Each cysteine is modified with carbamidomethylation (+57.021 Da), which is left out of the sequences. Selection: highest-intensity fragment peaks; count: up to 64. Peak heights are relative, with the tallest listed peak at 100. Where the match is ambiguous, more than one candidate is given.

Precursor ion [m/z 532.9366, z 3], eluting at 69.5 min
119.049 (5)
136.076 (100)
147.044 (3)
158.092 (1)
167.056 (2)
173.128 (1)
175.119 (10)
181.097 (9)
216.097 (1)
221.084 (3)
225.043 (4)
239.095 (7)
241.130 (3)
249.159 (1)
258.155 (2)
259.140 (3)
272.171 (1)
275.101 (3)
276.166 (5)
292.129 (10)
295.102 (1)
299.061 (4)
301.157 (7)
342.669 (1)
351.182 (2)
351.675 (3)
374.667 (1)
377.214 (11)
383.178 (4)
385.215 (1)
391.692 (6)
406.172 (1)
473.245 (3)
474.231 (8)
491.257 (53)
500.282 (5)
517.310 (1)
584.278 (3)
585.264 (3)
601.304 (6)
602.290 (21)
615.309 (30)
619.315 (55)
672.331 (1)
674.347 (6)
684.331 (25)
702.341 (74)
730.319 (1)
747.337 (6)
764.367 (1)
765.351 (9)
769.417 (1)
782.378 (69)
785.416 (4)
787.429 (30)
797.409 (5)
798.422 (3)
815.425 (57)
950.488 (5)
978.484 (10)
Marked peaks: 175.119 y1; 276.166 y2; 377.214 y3; 491.257 y4; 619.315 y5; 782.378 y6; 391.692 y6++; 258.155 b2; 500.282 b4; 615.309 b5; 702.341 b6; 351.675 b6++; 815.425 b7; 978.484 b8; 158.092 y1-NH3; 259.140 y2-NH3; 473.245 y4-H2O; 474.231 y4-NH3; 601.304 y5-H2O; 602.290 y5-NH3; 301.157 y5-H2O++; 764.367 y6-H2O; 765.351 y6-NH3; 383.178 y6-NH3++; 241.130 b2-NH3; 684.331 b6-H2O; 342.669 b6-H2O++; 797.409 b7-H2O; 674.347 a6; 787.429 a7; 950.488 a8; 216.097 int. NT; 292.129 int. YQ; 406.172 int. YQN; 136.076 immonium Y
Possible peptides: {"TRLEDSIYQNTTR": "confident, 99%"}
Modified residues: none
Chemical formula: C66H109N21O25
Monoisotopic mass: 1595.7903 Da
Matched intensity: 90%
Bond coverage: 10 of 12
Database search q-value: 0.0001
Precursor neutral mass: 1595.788 Da

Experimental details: This one is from Arabidopsis thaliana. Experimental condition: strain: Col-0; material: flower buds. The digesting enzyme was trypsin. The instrument in this experiment was Q Exactive.